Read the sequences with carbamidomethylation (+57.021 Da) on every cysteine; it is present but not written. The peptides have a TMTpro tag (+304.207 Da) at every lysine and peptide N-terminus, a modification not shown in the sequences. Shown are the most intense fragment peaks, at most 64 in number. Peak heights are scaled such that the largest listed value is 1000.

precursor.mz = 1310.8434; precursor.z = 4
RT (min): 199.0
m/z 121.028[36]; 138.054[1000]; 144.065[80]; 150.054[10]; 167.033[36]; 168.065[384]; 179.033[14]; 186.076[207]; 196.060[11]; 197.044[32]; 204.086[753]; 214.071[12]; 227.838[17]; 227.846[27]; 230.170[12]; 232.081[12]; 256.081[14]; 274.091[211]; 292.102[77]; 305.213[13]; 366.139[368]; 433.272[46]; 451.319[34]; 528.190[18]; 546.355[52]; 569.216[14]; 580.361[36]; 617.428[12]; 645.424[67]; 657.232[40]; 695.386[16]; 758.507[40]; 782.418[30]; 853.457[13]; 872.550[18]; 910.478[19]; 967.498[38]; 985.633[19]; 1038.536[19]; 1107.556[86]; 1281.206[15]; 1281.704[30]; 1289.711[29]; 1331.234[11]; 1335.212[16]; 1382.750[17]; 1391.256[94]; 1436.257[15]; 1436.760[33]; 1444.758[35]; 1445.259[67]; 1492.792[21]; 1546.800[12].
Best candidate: QLVLN[Glycan:HexNAc5Hex6NeuAc2]LTGNTLCAGGASDEK selected as M+1
How sure: 90%
Chemical formula: C199[13C]14H354N34[15N]4O109S; Calculated mass: 5238.3398 Da; Intensity explained: 84%; Bonds covered: 14 of 19; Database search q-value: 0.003; Organism: Homo sapiens; Observed mass: 5239.344 Da (M+1 peak)
Marked peaks: y1+ = 451.319; y2+ = 580.361; y3+ = 695.386; y4+ = 782.418; y5+ = 853.457; y6+ = 910.478; y7+ = 967.498; y8+ = 1038.536; b1+ = 433.272; b2+ = 546.355; b3+ = 645.424; b4+ = 758.507; b5+ = 872.550; b6+ = 985.633; a3+ = 617.428; ox HexNAc fragment = 138.054; ox HexNAc fragment = 144.065; ox HexNAc-2H2O = 168.065; ox HexNAc-H2O = 186.076; ox HexNAc = 204.086; ox NeuAc-H2O = 274.091; ox NeuAc = 292.102; ox HexHexNAc = 366.139; ox Hex2HexNAc = 528.190; ox HexHexNAcNeuAc = 657.232; Y0++ = 1335.212; Y1++ = 1436.760; tag ion = 305.213

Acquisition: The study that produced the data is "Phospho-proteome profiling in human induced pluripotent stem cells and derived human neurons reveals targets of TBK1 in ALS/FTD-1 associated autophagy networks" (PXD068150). The sample was sourced from Homo sapiens. Recorded for this sample: method: TMTpro 18-plex, Orbitrap HCD MS2. Digestion was done with trypsin. The fragments were produced by HCD.